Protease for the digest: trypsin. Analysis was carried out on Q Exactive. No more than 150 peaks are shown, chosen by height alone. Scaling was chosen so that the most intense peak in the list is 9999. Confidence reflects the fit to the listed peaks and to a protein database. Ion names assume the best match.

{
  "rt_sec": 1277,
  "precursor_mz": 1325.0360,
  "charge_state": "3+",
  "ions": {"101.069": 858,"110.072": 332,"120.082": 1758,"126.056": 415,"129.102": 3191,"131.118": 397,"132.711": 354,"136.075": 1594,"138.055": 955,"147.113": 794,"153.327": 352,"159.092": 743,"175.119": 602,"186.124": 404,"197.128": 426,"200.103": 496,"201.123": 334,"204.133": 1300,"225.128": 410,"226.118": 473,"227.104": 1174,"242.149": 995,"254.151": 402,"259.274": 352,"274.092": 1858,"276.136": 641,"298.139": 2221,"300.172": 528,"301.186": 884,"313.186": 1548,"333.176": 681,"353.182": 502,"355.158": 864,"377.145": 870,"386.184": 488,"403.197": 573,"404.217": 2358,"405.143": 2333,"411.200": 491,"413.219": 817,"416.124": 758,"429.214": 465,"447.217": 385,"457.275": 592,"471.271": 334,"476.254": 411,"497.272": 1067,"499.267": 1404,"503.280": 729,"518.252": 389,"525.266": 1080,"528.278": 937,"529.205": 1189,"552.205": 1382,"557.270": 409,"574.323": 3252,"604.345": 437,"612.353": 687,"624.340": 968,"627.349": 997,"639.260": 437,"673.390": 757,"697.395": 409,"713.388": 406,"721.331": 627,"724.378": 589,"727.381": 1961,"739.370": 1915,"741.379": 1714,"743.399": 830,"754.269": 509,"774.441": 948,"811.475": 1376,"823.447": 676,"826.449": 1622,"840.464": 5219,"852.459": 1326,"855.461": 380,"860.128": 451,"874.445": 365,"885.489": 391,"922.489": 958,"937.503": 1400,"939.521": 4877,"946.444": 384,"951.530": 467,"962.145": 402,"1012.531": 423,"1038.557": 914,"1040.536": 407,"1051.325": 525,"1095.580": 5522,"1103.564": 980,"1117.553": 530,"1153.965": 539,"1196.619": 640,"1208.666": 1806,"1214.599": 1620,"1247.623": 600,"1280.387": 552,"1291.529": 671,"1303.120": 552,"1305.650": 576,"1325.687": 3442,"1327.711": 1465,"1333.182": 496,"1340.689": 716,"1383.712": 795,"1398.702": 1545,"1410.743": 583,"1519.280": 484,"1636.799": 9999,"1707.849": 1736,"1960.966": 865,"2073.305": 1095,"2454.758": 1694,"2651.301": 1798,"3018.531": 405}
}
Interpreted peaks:
* 147.113 = y1 +K
* 204.133 = y2 +G
* 333.176 = y3 +E
* 404.217 = y4 +A
* 503.280 = y5 +V
* 574.323 = y6 +A
* 673.390 = y7 +V
* 774.441 = y8 +T
* 937.503 = y9 +Y
* 1038.557 = y10 +T
* 1095.580 = y11 +G
* 1208.666 = y12 +L
* 1410.743 = y14 +AM
* 1636.799 = y16 +PE
* 1707.849 = y17 +A
* 1340.689 = y26++
* 313.186 = b3 +IAQ
* 499.267 = b4 +W
* 612.353 = b5 +L
* 741.379 = b6 +E
* 840.464 = b7 +V
* 939.521 = b8 +V
* 129.102 = y1-H2O
* 186.124 = y2-H2O
* 724.378 = b6-NH3
* 823.447 = b7-NH3
* 922.489 = b8-NH3
* 3018.531 = b28-H2O
* 471.271 = a4
* 197.128 = internal VP
* 200.103 = internal AQ
* 201.123 = internal LS
* 227.104 = internal PE
* 242.149 = internal QL
* 276.136 = internal FQ
* 298.139 = internal APE
* 300.172 = internal WL
* 386.184 = internal AQW
* 429.214 = internal WLE
* 476.254 = internal LSFQ
* 525.266 = internal PEQGI
* 557.270 = internal QWLE
* 624.340 = internal PEQGIV
* 120.082 = imm(F)
* 136.075 = imm(Y)
* 159.092 = imm(W)
Rank 1: IAQWLEVVPEQGIVDLSFQLAPEAMLGTYTVAVAEGK [firm, 99%]
Theoretical neutral mass: 3972.0594 Da
Mass error: +6.7 ppm
Matched intensity: 54%
Measured neutral mass: 3972.086 Da
Order taken from the database: I1-Q3, P9-Q11, G12-L20, P22-E23, A24-M25